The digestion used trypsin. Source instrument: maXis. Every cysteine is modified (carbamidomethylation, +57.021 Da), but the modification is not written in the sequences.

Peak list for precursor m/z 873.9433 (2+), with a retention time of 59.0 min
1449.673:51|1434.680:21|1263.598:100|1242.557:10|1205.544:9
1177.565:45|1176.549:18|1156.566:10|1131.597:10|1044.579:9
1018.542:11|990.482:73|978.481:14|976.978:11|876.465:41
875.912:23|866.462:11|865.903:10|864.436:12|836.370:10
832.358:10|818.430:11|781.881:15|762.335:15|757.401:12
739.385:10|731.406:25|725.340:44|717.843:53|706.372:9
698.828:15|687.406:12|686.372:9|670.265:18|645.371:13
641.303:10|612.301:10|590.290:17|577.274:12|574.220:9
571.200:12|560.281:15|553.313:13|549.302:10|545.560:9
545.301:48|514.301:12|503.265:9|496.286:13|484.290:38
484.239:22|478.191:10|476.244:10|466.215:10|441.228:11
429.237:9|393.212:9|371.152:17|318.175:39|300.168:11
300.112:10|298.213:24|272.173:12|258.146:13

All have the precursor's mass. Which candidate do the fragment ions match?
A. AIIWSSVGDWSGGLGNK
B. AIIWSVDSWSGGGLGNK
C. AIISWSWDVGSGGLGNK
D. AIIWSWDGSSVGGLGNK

Candidate D. Totals of matched b and y ions: 11 for A, 9 for B, 7 for C and 13 for D.

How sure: 99%
Ion assignments: 318.175 -> y3; 545.301 -> y6; 731.406 -> y8; 818.430 -> y9; 990.482 -> y11; 1176.549 -> y12; 1263.598 -> y13; 1449.673 -> y14; 725.340 -> y14^2; 781.881 -> y15^2; 298.213 -> b3; 484.290 -> b4; 757.401 -> b6; 300.168 -> y3-H2O; 553.313 -> b5-H2O; 739.385 -> b6-H2O